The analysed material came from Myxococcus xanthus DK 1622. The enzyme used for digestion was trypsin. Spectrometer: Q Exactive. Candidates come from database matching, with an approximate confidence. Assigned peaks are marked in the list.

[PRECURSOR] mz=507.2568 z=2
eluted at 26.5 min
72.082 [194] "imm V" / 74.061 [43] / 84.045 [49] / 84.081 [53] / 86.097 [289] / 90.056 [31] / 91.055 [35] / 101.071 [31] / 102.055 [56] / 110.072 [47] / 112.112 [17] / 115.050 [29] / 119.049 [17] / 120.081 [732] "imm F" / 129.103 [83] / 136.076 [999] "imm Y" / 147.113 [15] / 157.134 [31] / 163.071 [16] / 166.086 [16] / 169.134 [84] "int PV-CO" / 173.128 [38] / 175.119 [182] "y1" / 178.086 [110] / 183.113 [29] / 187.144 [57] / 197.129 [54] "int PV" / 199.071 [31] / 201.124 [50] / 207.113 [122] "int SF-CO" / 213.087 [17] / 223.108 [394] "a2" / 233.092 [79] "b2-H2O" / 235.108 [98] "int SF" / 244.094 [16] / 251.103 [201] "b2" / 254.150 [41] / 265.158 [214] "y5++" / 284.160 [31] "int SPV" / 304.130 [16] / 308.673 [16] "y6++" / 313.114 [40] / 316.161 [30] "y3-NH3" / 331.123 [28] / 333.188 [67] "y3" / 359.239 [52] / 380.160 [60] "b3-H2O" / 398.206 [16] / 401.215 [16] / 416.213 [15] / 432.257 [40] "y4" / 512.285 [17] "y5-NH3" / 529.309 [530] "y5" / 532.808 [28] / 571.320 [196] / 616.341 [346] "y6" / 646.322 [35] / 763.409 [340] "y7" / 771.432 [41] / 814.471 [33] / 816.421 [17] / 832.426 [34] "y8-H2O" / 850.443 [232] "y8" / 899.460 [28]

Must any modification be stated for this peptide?
Modifications to report: none.

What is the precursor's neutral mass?
A neutral mass of 1012.499 Da follows from (m/z − 1.00728) × 2.

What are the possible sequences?
YSFSPVSAR, very high, 99%

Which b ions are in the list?
b2.

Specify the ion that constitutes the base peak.
For m/z 136.076, the assignment is imm Y: the immonium ion of tyrosine.